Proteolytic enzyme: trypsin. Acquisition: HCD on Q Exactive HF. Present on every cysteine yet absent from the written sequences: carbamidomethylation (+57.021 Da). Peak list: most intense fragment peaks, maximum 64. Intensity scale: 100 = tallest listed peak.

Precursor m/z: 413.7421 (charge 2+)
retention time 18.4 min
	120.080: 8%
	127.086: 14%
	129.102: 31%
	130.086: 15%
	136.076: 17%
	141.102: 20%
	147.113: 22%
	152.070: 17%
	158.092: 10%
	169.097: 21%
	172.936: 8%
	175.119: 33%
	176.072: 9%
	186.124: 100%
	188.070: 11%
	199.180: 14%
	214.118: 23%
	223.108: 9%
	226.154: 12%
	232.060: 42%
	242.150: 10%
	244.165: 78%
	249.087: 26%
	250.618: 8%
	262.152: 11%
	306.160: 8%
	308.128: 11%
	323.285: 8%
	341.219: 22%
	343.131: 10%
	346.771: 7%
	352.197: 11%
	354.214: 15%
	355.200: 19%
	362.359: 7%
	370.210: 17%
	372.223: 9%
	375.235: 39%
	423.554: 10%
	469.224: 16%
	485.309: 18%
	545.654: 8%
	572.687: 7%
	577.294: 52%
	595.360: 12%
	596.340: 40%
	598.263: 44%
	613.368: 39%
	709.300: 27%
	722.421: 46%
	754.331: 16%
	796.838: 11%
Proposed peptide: NVQLQPK
Probability correct: 99%
Close rivals: none
Modifications: none
Theoretical neutral mass: 825.4709 Da
Precursor error: -1.5 ppm
Matched intensity: 42%
Neutral mass: 825.470 Da
Residues whose order the peaks leave open: N1-V2
Peak labels:
	120.080: 8% <unassigned>
	127.086: 14% <unassigned>
	129.102: 31% <y1-H2O>
	130.086: 15% <y1-NH3>
	136.076: 17% <unassigned>
	141.102: 20% <unassigned>
	147.113: 22% <y1>
	152.070: 17% <unassigned>
	158.092: 10% <unassigned>
	169.097: 21% <unassigned>
	172.936: 8% <unassigned>
	175.119: 33% <unassigned>
	176.072: 9% <unassigned>
	186.124: 100% <a2>
	188.070: 11% <unassigned>
	199.180: 14% <unassigned>
	214.118: 23% <b2>
	223.108: 9% <unassigned>
	226.154: 12% <y2-H2O>
	232.060: 42% <unassigned>
	242.150: 10% <unassigned>
	244.165: 78% <y2>
	249.087: 26% <unassigned>
	250.618: 8% <unassigned>
	262.152: 11% <unassigned>
	306.160: 8% <unassigned>
	308.128: 11% <unassigned>
	323.285: 8% <unassigned>
	341.219: 22% <int. VQL>
	343.131: 10% <unassigned>
	346.771: 7% <unassigned>
	352.197: 11% <unassigned>
	354.214: 15% <y3-H2O>
	355.200: 19% <y3-NH3>
	362.359: 7% <unassigned>
	370.210: 17% <int. QLQ>
	372.223: 9% <y3>
	375.235: 39% <unassigned>
	423.554: 10% <unassigned>
	469.224: 16% <unassigned>
	485.309: 18% <y4>
	545.654: 8% <unassigned>
	572.687: 7% <unassigned>
	577.294: 52% <unassigned>
	595.360: 12% <unassigned>
	596.340: 40% <y5-NH3>
	598.263: 44% <unassigned>
	613.368: 39% <y5>
	709.300: 27% <unassigned>
	722.421: 46% <unassigned>
	754.331: 16% <unassigned>
	796.838: 11% <unassigned>